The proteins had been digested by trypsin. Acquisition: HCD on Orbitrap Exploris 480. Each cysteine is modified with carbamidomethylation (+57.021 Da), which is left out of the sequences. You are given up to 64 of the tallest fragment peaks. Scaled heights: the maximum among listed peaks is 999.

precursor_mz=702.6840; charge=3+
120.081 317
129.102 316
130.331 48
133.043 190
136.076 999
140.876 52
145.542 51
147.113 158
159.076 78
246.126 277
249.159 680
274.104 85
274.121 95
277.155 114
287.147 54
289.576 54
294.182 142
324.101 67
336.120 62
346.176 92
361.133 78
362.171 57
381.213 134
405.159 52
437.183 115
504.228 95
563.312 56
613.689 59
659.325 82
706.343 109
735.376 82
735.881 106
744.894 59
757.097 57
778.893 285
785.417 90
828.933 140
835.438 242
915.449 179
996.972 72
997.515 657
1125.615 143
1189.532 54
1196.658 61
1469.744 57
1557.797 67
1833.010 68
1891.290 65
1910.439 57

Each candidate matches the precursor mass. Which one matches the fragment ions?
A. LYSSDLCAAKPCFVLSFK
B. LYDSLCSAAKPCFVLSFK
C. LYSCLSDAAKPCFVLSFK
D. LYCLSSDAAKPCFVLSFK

Answer: D
Looking at matched b and y ions, we get 10 for A, 10 for B, 12 for C and 15 for D.

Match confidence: 0.99
Ions assigned: imm(F) at 120.081; y1-H2O at 129.102; imm(C(cam)) at 133.043; imm(Y) at 136.076; y1 at 147.113; CL-CO internal at 246.126; a2 at 249.159; SDA internal at 274.104; CL internal at 274.121; b2 at 277.155; y2 at 294.182; YC internal at 324.101; SSDA internal at 361.133; y3 at 381.213; PCF internal at 405.159; b3 at 437.183; PCFV internal at 504.228; y9++ at 563.312; y13++ at 735.376; y13++ isotope at 735.881; y14++ at 778.893; y15++ at 835.438; y16++ at 915.449; y17++ at 996.972; y8 at 997.515; y9 at 1125.615; y10 at 1196.658; y13 at 1469.744